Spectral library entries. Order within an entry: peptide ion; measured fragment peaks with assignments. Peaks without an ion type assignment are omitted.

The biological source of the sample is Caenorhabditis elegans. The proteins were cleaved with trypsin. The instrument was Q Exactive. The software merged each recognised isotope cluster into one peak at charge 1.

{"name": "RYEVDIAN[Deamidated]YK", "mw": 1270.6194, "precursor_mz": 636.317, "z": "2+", "mz": [147.112, 310.176, 609.325, 663.308, 776.389, 847.425, 962.455, 1125.521, 1271.626], "i": [6, 22, 2, 7, 2, 3, 32, 3, 100], "label": ["y1", "y2", "y5", "b5", "b6", "b7", "b8", "b9", "p"]}
How sure: secure, 99%

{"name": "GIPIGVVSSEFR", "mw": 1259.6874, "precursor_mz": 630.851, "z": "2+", "mz": [143.118, 171.112, 175.119, 183.149, 211.144, 268.165, 322.186, 367.234, 538.262, 625.292, 724.360, 823.428, 880.450, 993.537, 1090.588], "i": [12, 4, 7, 59, 19, 16, 8, 12, 2, 17, 43, 8, 100, 18, 38], "label": ["a2", "b2", "y1", "int. IP-CO", "int. IP", "b3", "y2", "int. PIGV", "y4", "y5", "y6", "y7", "y8", "y9", "y10"]}
How sure: secure, 99%

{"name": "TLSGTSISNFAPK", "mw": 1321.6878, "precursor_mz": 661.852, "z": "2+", "mz": [145.061, 147.112, 187.144, 189.086, 215.138, 226.154, 244.166, 315.204, 349.153, 420.187, 462.273, 863.461, 1108.563], "i": [2, 5, 100, 3, 18, 2, 22, 2, 2, 2, 2, 8, 46], "label": ["int. SG", "y1", "a2", "int. TS", "b2", "y2-H2O", "y2", "y3", "int. SNF", "int. SNFA", "y4", "y8", "y11"]}
How sure: secure, 99%

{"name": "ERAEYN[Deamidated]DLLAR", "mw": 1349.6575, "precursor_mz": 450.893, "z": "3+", "mz": [157.134, 158.092, 175.119, 185.129, 229.129, 246.156, 269.125, 359.240, 468.218, 472.325, 486.231, 587.357, 631.282, 649.295, 702.383, 746.312, 764.325, 861.341, 879.349], "i": [3, 5, 39, 3, 2, 56, 4, 100, 12, 28, 36, 31, 4, 11, 5, 2, 12, 5, 68], "label": ["int. LA-CO", "y1-NH3", "y1", "int. LA", "y2-NH3", "y2", "b2-NH3", "y3", "b4-H2O", "y4", "b4", "y5", "b5-H2O", "b5", "y6", "b6-H2O", "b6", "b7-H2O", "b7"]}
How sure: secure, 99%